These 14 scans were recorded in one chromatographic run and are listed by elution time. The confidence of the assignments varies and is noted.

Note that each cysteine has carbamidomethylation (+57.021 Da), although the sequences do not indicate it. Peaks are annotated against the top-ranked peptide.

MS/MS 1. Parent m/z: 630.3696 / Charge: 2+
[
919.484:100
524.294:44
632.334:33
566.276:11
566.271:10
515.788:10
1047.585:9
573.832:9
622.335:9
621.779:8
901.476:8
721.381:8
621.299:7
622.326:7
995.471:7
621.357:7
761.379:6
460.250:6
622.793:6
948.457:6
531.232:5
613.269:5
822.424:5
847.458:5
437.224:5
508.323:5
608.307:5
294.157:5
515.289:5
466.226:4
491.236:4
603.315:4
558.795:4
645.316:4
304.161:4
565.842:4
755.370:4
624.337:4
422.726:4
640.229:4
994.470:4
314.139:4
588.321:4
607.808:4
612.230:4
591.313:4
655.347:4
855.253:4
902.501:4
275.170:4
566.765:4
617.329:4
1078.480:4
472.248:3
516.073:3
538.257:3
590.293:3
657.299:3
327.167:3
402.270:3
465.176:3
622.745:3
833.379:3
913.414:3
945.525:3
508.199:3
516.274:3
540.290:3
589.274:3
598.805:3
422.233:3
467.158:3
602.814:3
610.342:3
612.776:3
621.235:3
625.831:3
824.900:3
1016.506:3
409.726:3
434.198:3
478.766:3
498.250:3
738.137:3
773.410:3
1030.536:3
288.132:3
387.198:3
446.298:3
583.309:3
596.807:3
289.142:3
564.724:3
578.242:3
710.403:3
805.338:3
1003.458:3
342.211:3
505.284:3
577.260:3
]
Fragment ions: 275.17 -> y2 +QK, 422.23 -> y3 +F, 608.31 -> y5 +EG, 721.38 -> y6 +I, 822.42 -> y7 +T, 919.48 -> y8 +P, 460.25 -> y8(2+), 1047.59 -> y9 +K, 524.29 -> y9(2+), 573.83 -> y10(2+) +V, 590.29 -> y5-H2O, 901.48 -> y8-H2O, 1030.54 -> y9-NH3, 515.29 -> y9-H2O(2+), 515.79 -> y9-NH3(2+), 621.36 -> prec-H2O(2+)
Leading candidate: IVKPTIEGFQK (firm)
Formula: C59H98N14O16; Precursor mass error: -3.1 ppm; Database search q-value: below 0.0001

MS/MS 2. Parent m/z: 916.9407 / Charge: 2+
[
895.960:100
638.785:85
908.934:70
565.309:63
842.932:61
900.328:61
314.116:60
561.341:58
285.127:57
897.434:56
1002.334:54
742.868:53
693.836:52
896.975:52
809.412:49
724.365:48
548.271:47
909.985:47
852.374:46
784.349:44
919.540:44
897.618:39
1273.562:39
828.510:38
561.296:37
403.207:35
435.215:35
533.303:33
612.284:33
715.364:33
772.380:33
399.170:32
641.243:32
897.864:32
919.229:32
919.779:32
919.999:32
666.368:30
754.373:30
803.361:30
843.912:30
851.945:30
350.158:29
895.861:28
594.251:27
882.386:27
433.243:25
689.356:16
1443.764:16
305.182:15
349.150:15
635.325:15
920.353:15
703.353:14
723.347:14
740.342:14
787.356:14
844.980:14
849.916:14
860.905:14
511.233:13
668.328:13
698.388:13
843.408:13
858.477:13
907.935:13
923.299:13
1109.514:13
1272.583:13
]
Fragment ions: 723.35 -> y6, 852.37 -> y7 +E, 1109.51 -> y9 +KE, 1272.58 -> y10 +Y, 742.87 -> y12(2+) +VI, 843.41 -> y14(2+) +NS, 349.15 -> b3 +FNS, 561.30 -> b5 +VI, 724.37 -> b6 +Y, 772.38 -> b13(2+), 533.30 -> a5, 907.94 -> prec-H2O(2+)
Leading candidate: FNSVIYKEENVYGDR (good)
Formula: C82H121N21O27; Precursor mass error: -3.9 ppm; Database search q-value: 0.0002

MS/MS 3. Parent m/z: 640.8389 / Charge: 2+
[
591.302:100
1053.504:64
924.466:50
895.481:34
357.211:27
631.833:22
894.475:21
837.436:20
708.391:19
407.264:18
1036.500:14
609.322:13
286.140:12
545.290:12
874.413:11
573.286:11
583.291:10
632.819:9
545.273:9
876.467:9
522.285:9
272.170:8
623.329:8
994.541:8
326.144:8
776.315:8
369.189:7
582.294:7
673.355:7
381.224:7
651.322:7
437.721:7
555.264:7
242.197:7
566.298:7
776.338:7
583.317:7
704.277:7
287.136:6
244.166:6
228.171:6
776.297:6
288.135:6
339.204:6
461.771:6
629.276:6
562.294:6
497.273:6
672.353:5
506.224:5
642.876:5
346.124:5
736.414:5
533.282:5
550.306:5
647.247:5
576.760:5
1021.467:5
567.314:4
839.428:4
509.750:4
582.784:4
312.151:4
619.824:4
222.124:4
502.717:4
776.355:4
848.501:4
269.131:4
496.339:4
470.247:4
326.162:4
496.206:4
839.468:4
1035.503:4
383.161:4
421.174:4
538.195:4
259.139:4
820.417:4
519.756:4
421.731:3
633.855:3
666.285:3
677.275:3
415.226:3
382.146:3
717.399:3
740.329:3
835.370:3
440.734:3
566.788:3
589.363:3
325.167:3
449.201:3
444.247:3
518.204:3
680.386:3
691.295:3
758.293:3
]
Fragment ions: 609.32 -> y5, 837.44 -> y7 +VE, 924.47 -> y8 +S, 357.21 -> b3 +EVK, 444.25 -> b4 +S, 672.35 -> b6 +VE, 820.42 -> y7-NH3, 567.31 -> y10-H2O(2+), 339.20 -> b3-H2O, 437.72 -> b8-H2O(2+), 631.83 -> prec-H2O(2+), 449.20 -> internal VEYG
Leading candidate: EVKSVEYGLEK (fair); or EVKSEVYGLEK (speculative)

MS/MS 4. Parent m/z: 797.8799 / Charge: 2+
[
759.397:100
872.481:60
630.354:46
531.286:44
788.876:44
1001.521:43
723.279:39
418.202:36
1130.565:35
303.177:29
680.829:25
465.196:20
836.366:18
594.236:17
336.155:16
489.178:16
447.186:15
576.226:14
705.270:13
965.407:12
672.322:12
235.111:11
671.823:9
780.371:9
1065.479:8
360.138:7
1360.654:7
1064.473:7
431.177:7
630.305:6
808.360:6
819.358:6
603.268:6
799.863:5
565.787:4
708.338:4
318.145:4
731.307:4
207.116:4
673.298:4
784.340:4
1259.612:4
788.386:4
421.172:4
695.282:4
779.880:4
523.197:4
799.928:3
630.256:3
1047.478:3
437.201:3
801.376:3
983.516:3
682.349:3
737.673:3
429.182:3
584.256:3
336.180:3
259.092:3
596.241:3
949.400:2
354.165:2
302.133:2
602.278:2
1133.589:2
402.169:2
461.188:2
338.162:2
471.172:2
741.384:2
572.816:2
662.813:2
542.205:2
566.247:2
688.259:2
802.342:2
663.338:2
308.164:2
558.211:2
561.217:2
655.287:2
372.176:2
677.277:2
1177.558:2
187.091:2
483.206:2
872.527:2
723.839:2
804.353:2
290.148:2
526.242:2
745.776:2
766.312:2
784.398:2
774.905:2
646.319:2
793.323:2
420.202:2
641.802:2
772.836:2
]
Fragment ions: 303.18 -> y2 +QR, 418.20 -> y3 +D, 531.29 -> y4 +I, 630.35 -> y5 +V, 759.40 -> y6 +E, 872.48 -> y7 +I, 1001.52 -> y8 +E, 1130.57 -> y9 +E, 565.79 -> y9(2+), 1259.61 -> y10 +E, 630.31 -> y10(2+), 1360.65 -> y11 +T, 680.83 -> y11(2+), 235.11 -> b2 +YA, 336.16 -> b3 +T, 465.20 -> b4 +E, 594.24 -> b5 +E, 723.28 -> b6 +E, 836.37 -> b7 +I, 965.41 -> b8 +E, 1064.47 -> b9 +V, 1177.56 -> b10 +I, 741.38 -> y6-H2O, 983.52 -> y8-H2O, 671.82 -> y11-H2O(2+), 672.32 -> y11-NH3(2+), 318.15 -> b3-H2O, 447.19 -> b4-H2O, 576.23 -> b5-H2O, 705.27 -> b6-H2O, 437.20 -> a4, 566.25 -> a5, 695.28 -> a6, 788.88 -> prec-H2O(2+), 259.09 -> internal EE, 302.13 -> internal ATE, 354.17 -> internal EEI-H2O, 360.14 -> internal TEE, 372.18 -> internal EEI, 431.18 -> internal ATEE, 489.18 -> internal TEEE, 1065.48 -> b9 iso1
Leading candidate: YATEEEIEVIDQR (firm)
Formula: C68H107N17O27; Precursor mass error: -4.4 ppm; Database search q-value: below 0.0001

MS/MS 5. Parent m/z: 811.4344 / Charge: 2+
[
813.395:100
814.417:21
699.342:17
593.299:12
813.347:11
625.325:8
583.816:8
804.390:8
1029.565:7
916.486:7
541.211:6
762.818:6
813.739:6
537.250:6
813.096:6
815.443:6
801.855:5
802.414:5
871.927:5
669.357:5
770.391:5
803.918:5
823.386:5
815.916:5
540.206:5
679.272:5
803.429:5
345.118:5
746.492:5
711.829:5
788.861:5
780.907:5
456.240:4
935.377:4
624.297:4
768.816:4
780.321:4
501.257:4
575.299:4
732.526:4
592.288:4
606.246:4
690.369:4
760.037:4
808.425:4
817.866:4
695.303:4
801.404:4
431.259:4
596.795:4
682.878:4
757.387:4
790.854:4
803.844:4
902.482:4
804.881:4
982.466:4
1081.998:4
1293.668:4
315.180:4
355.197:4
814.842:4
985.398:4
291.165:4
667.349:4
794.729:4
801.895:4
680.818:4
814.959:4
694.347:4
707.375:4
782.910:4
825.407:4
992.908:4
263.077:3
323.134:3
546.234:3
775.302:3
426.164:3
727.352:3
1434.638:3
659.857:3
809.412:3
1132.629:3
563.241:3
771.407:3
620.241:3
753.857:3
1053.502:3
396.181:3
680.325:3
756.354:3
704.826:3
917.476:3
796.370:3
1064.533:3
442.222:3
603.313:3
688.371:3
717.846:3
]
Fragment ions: 815.44 -> y7, 916.49 -> y8 +T, 1029.57 -> y9 +L, 583.82 -> y10(2+) +H, 456.24 -> b5, 593.30 -> b6 +H, 659.86 -> y12-H2O(2+), 575.30 -> b6-H2O, 688.37 -> b7-H2O
Leading candidate: VGEGIHLTLNENAVR (good)
Formula: C69H116N22O23; Precursor mass error: -2.5 ppm; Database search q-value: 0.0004

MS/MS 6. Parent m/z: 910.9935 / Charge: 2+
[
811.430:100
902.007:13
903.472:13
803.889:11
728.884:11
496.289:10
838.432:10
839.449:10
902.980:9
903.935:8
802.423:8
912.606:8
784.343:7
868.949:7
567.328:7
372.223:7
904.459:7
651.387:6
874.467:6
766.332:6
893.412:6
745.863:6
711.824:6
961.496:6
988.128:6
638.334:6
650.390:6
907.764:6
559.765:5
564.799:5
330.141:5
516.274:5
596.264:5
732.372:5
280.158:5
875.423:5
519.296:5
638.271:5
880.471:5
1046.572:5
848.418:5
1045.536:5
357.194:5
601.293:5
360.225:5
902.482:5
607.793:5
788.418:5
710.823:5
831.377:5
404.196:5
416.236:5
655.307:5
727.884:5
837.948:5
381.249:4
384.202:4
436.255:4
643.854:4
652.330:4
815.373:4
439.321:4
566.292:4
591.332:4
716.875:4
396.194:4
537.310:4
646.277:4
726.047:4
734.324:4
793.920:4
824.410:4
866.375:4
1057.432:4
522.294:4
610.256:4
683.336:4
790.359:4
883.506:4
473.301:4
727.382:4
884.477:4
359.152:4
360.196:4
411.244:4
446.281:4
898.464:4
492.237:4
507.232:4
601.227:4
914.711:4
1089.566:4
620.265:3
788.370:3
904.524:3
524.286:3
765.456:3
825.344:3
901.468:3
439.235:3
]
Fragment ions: 436.26 -> y4, 537.31 -> y5 +T, 650.39 -> y6 +L, 727.38 -> y13(2+), 811.43 -> y15(2+) +PA, 567.33 -> b6, 728.88 -> b14(2+), 802.42 -> b15(2+) +F, 837.95 -> b16(2+) +A, 519.30 -> y5-H2O, 793.92 -> b15-NH3(2+), 902.01 -> prec-H2O(2+), 902.48 -> prec-NH3(2+), 496.29 -> internal PAAQK, 727.88 -> y13(2+) iso1, 902.98 -> prec-NH3(2+) iso1
Leading candidate: AKPAAQKEFAELTAFAK (firm)
Formula: C84H133N21O24; Precursor mass error: -5.9 ppm; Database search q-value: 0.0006

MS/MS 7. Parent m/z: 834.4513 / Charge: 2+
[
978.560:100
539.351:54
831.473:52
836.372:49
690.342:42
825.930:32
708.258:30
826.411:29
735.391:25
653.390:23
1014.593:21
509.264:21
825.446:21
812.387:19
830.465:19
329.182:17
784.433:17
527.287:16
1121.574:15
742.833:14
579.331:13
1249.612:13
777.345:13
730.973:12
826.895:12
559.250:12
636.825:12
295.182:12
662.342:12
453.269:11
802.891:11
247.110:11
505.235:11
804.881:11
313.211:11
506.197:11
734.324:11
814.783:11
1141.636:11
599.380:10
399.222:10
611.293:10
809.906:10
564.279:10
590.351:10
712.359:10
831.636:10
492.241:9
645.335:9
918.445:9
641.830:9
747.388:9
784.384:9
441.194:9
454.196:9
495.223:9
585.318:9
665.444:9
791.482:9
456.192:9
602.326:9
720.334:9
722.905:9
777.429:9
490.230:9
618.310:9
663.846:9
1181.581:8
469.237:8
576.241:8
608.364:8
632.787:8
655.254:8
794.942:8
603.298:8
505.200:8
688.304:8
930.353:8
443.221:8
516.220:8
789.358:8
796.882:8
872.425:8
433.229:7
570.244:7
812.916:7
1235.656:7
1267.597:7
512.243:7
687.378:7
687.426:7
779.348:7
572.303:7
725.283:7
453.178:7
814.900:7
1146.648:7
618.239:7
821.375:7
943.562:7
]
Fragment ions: 539.35 -> y5, 653.39 -> y6 +N, 978.56 -> y9 +PDI, 1141.64 -> y10 +Y, 735.39 -> y13(2+) +ISQ, 399.22 -> b4, 527.29 -> b5 +Q, 690.34 -> b6 +Y, 509.26 -> b5-H2O, 825.45 -> prec-H2O(2+), 825.93 -> prec-NH3(2+), 329.18 -> internal ISQ, 492.24 -> internal ISQY
Leading candidate: TPISQYPDINPPVVK (good)
Formula: C77H122N18O23; Precursor mass error: -3.0 ppm; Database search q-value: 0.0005

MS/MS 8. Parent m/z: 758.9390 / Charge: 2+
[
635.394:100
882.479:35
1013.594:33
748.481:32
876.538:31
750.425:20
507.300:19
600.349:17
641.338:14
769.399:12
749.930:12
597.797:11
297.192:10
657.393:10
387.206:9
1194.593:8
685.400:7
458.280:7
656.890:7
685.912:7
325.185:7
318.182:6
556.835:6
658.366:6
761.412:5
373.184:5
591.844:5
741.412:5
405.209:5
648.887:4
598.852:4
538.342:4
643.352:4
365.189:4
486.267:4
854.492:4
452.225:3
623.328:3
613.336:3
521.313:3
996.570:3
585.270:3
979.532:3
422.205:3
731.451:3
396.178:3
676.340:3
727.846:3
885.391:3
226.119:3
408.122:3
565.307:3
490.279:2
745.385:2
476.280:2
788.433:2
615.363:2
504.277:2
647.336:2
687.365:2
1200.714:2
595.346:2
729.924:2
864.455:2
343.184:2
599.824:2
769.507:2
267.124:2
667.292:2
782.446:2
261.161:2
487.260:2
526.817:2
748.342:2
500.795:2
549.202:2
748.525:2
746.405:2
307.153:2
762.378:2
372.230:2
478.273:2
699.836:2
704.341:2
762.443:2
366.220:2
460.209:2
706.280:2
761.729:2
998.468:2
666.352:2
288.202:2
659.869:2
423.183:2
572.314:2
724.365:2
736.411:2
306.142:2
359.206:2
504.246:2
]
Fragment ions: 288.20 -> y2 +LR, 538.34 -> y4 +HI, 635.39 -> y5 +P, 748.48 -> y6 +I, 876.54 -> y7 +Q, 1013.59 -> y8 +H, 507.30 -> y8(2+), 556.84 -> y9(2+) +V, 600.35 -> y10(2+) +S, 656.89 -> y11(2+) +I, 685.40 -> y12(2+) +G, 318.18 -> b3 +FGI, 405.21 -> b4 +S, 504.28 -> b5 +V, 641.34 -> b6 +H, 769.40 -> b7 +Q, 882.48 -> b8 +I, 979.53 -> b9 +P, 521.31 -> y4-NH3, 731.45 -> y6-NH3, 996.57 -> y8-NH3, 591.84 -> y10-NH3(2+), 387.21 -> b4-H2O, 486.27 -> b5-H2O, 623.33 -> b6-H2O, 864.46 -> b8-H2O, 476.28 -> a5, 749.93 -> prec-H2O(2+), 750.43 -> prec-NH3(2+), 365.19 -> internal VHQ, 452.23 -> internal SVHQ, 478.27 -> internal VHQI, 657.39 -> y11(2+) iso1
Leading candidate: FGISVHQIPHILR (firm)
Formula: C71H113N21O16; Precursor mass error: -2.6 ppm; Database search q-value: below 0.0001

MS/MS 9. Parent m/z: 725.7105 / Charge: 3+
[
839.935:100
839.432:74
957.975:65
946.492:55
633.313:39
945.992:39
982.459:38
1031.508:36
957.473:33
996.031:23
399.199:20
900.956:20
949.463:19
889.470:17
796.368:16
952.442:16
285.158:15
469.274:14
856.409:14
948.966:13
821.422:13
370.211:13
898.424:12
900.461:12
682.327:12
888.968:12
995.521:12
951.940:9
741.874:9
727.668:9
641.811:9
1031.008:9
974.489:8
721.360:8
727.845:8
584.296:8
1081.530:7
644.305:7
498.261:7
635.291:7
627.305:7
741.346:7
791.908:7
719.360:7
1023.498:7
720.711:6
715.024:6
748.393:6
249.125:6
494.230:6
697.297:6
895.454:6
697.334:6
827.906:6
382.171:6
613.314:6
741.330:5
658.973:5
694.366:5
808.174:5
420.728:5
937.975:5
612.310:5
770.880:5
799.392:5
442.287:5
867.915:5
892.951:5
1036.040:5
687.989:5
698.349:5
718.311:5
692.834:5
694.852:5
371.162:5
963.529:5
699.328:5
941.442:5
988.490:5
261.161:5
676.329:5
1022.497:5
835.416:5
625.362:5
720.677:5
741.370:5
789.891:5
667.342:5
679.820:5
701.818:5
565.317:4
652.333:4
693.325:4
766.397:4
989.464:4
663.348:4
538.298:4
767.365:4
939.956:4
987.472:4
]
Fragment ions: 898.42 -> y8, 741.37 -> y13(2+), 839.43 -> y15(2+) +PV, 888.97 -> y16(2+) +V, 945.99 -> y17(2+) +N, 995.52 -> y18(2+) +V, 285.16 -> b3 +NAV, 399.20 -> b4 +N, 498.26 -> b5 +V, 892.95 -> b17(2+), 682.33 -> y12-NH3(2+), 382.17 -> b4-NH3, 949.46 -> b18-H2O(2+), 839.94 -> y15(2+) iso1, 889.47 -> y16(2+) iso1, 946.49 -> y17(2+) iso1, 996.03 -> y18(2+) iso1
Leading candidate: NAVNVPVTVFHVSGEYAMIK (good)
Formula: C99H155N25O28S; Precursor mass error: -4.5 ppm; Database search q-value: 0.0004

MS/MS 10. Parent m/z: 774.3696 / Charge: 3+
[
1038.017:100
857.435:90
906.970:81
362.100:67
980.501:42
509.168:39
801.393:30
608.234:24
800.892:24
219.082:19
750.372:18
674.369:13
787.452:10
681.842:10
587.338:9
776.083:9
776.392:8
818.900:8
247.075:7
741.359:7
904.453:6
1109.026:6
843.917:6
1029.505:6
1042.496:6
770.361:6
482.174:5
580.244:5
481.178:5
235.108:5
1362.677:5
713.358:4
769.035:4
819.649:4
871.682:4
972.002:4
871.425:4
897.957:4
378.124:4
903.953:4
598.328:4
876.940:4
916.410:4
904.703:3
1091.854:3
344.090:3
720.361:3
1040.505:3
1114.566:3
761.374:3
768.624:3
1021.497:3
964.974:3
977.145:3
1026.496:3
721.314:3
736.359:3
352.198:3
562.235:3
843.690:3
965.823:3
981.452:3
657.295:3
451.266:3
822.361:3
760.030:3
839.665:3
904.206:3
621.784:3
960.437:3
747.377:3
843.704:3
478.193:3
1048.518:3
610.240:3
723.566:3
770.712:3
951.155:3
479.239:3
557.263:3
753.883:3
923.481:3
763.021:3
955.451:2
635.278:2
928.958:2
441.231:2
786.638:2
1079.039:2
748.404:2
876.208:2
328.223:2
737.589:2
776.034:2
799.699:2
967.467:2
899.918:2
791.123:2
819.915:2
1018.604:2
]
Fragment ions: 587.34 -> y5, 674.37 -> y6 +S, 787.45 -> y7 +L, 1362.68 -> y12, 681.84 -> y12(2+), 750.37 -> y13(2+) +H, 800.89 -> y14(2+) +T, 857.44 -> y15(2+) +I, 906.97 -> y16(2+) +V, 980.50 -> y17(2+) +F, 1038.02 -> y18(2+) +D, 247.08 -> b2 +DM, 362.10 -> b3 +D, 509.17 -> b4 +F, 608.23 -> b5 +V, 721.31 -> b6 +I, 822.36 -> b7 +T, 916.41 -> b16(2+), 741.36 -> y13-H2O(2+), 897.96 -> y16-H2O(2+), 1029.51 -> y18-NH3(2+), 344.09 -> b3-H2O, 219.08 -> a2, 580.24 -> a5, 352.20 -> internal ITH, 441.23 -> internal PEIT, 451.27 -> internal VITH, 801.39 -> y14(2+) iso1
Leading candidate: DMDFVITHPEGYELSPEITK (firm)
Formula: C104H157N23O35S; Precursor mass error: -2.7 ppm; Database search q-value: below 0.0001

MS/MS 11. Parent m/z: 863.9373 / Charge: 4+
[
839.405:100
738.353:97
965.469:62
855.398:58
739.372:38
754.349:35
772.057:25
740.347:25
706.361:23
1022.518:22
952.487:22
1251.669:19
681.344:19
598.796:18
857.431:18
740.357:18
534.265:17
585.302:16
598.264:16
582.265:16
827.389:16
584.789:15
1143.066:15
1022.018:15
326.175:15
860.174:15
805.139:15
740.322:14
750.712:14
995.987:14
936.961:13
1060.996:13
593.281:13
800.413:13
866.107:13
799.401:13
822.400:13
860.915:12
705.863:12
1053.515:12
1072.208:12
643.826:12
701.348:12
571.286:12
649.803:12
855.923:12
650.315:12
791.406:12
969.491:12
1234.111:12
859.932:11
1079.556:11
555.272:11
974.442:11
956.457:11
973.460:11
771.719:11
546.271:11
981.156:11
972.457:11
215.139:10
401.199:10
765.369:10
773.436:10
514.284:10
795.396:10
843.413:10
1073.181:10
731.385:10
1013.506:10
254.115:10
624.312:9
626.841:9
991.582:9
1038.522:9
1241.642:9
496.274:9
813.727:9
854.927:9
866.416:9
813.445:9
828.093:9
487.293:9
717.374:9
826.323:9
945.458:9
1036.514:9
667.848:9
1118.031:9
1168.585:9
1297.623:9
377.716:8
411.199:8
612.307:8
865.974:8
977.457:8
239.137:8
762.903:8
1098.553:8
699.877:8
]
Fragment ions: 582.27 -> y4, 681.34 -> y5 +V, 738.35 -> y6 +G, 839.41 -> y7 +T, 952.49 -> y8 +I, 1053.52 -> y9 +T, 972.46 -> y18(2+), 401.20 -> b4, 843.41 -> b9, 411.20 -> y7-H2O(2+), 1036.51 -> y9-NH3, 612.31 -> y11-H2O(2+), 326.18 -> b3-H2O, 215.14 -> a2
Leading candidate: IETGVANTGDPVEIIGM[Oxidation]GAEKLTSTITGVEMFR (good)
Formula: C148H246N38O52S2; Precursor mass error: -0.4 ppm; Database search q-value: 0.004

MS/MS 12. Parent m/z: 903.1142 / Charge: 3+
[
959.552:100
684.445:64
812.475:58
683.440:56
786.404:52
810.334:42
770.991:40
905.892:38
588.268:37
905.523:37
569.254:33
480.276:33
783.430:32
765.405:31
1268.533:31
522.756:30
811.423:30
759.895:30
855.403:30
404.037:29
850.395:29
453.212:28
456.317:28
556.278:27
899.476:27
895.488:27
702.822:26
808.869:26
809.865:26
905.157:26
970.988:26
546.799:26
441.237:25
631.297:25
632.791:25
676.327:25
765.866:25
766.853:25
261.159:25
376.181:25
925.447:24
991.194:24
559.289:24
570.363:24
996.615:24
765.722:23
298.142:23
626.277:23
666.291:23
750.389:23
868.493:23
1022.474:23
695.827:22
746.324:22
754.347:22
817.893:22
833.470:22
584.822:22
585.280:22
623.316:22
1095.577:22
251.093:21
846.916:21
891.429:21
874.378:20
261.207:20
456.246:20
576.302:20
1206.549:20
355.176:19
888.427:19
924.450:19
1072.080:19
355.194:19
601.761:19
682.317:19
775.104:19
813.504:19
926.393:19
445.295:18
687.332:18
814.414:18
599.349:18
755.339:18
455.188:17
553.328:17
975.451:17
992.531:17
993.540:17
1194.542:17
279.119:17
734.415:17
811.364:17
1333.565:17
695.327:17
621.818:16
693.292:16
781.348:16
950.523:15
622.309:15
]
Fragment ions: 456.32 -> y4, 570.36 -> y5 +N, 683.44 -> y6 +I, 812.48 -> y7 +E, 959.55 -> y8 +F, 480.28 -> y8(2+), 261.16 -> b2 +FI, 376.18 -> b3 +D, 553.33 -> y5-NH3, 891.43 -> b8-NH3
Leading candidate: FIDALYNAYIGSDASM[Oxidation]FEINPVLK (good)
Formula: C125H187N27O38S; Precursor mass error: -1.6 ppm; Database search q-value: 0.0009

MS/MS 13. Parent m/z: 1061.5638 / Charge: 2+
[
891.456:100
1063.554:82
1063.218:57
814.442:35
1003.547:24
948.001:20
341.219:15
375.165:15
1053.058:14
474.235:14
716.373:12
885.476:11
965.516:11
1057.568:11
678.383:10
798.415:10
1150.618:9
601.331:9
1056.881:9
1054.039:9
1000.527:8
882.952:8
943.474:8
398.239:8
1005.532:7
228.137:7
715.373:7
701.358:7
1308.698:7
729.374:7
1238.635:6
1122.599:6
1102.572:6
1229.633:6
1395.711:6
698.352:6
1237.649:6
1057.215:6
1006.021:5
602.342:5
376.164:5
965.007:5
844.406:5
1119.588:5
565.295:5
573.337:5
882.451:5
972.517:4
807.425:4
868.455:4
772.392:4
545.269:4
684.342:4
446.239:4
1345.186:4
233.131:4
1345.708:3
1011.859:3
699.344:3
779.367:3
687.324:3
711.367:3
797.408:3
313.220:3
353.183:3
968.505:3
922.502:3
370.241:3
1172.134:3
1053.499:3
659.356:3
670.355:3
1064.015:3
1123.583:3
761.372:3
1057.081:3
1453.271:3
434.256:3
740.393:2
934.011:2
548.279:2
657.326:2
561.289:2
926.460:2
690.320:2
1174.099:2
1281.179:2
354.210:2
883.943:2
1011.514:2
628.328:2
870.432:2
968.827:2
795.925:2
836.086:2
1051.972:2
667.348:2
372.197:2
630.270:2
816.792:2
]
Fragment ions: 434.26 -> y4, 565.30 -> y5 +M, 678.38 -> y6 +L, 807.43 -> y7 +E, 1237.65 -> y11, 1308.70 -> y12 +A, 891.46 -> y16(2+), 948.00 -> y17(2+) +I, 228.14 -> b2 +IN, 341.22 -> b3 +I, 601.33 -> b5 +PY, 715.37 -> b6 +N, 814.44 -> b7 +V, 885.48 -> b8 +A, 548.28 -> y5-NH3, 882.45 -> y16-H2O(2+), 882.95 -> y16-NH3(2+), 698.35 -> b6-NH3, 797.41 -> b7-NH3, 868.46 -> b8-NH3, 313.22 -> a3, 573.34 -> a5, 1053.06 -> prec-NH3(2+), 375.17 -> internal PYN, 474.24 -> internal PYNV, 545.27 -> internal PYNVA
Leading candidate: INIPYNVAAFP[Oxidation]VELMSLSK (tentative); or INIPYNVAAFPVELM[Oxidation]SLSK (speculative)

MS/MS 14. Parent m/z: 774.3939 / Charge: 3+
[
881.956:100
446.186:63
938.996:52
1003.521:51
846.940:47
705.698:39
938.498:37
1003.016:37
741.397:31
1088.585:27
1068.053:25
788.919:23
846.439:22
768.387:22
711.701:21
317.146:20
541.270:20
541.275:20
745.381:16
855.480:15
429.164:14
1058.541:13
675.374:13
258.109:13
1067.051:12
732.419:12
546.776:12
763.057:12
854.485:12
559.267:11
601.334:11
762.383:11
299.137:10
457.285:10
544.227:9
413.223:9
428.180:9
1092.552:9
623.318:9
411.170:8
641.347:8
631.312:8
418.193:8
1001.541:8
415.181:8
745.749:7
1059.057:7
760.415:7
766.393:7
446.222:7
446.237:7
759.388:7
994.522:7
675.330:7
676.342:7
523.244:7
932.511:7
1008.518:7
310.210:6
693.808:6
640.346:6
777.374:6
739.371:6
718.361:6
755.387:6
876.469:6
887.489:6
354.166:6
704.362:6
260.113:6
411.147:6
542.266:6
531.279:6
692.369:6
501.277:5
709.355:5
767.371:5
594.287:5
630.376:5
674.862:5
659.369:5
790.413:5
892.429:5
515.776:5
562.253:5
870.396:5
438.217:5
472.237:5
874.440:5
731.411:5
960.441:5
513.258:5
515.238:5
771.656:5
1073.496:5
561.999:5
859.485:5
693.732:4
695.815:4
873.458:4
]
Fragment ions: 413.22 -> y3 +THR, 541.28 -> y4 +Q, 640.35 -> y5 +V, 741.40 -> y6 +T, 854.49 -> y7 +L, 1001.54 -> y8 +F, 501.28 -> y8(2+), 1088.59 -> y9 +S, 601.33 -> y10(2+) +L, 674.86 -> y11(2+) +F, 731.41 -> y12(2+) +L, 788.92 -> y13(2+) +D, 846.44 -> y14(2+) +D, 881.96 -> y15(2+) +A, 938.50 -> y16(2+) +I, 1003.02 -> y17(2+) +E, 1067.05 -> y18(2+) +Q, 711.70 -> y18(3+), 745.38 -> y19(3+) +T, 317.15 -> b3 +STQ, 446.19 -> b4 +E, 559.27 -> b5 +I, 623.32 -> y5-NH3, 873.46 -> y15-NH3(2+), 994.52 -> y17-NH3(2+), 1058.54 -> y18-NH3(2+), 299.14 -> b3-H2O, 428.18 -> b4-H2O, 429.16 -> b4-NH3, 541.27 -> b5-H2O, 418.19 -> a4, 768.39 -> prec-H2O(3+), 258.11 -> internal QE, 415.18 -> internal IADD, 472.24 -> internal TQEI, 939.00 -> y16(2+) iso1, 1003.52 -> y17(2+) iso1
Leading candidate: STQEIADDLFLSFLTVQTHR (firm)
Formula: C103H161N27O34; Precursor mass error: -4.3 ppm; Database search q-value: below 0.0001

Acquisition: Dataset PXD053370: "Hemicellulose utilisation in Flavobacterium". Source organism: Flavobacterium sp. F52. The sample: material: whole cells; medium: minimal A medium with glucose. Peptides were generated by digestion with trypsin. Mass spectrometer used: Orbitrap Fusion.